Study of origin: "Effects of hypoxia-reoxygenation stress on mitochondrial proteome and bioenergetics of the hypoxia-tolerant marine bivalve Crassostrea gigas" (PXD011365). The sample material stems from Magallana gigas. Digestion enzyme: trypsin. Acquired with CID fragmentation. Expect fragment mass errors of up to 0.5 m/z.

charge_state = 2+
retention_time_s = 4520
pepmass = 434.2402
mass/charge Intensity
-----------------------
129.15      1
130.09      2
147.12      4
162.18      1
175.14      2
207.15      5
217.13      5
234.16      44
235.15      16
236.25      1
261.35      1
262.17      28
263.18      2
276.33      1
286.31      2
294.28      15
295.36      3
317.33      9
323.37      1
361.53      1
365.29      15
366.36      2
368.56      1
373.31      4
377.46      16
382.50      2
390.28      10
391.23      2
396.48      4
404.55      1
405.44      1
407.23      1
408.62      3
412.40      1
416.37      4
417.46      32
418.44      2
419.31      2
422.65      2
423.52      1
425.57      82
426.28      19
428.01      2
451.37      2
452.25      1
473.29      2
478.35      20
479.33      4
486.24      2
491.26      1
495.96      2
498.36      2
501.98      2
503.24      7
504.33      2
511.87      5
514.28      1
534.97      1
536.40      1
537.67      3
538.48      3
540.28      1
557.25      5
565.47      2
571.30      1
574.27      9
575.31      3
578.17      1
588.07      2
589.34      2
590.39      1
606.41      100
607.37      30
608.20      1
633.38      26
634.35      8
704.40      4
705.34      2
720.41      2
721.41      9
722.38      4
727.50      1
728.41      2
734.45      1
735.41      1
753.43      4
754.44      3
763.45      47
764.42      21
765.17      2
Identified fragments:
mz,ion
147.12,y1
294.28,y2
365.29,y3
478.35,y4
606.41,y5
753.43,y6
377.46,y6^2
262.17,b2
390.28,b3
503.24,b4
574.27,b5
721.41,b6
130.09,y1-NH3
589.34,y5-NH3
373.31,b3-NH3
486.24,b4-NH3
557.25,b5-NH3
704.40,b6-NH3
234.16,a2
425.57,prec-H2O^2
366.36,y3 M+1
391.23,b3 M+1
479.33,y4 M+1
504.33,b4 M+1
575.31,b5 M+1
607.37,y5 M+1
705.34,b6-NH3 M+1
722.38,b6 M+1
754.44,y6 M+1
Match: NFQIAFK [99%]
Calculated monoisotopic mass: 866.4650 Da
Cleavages seen: 6 of 6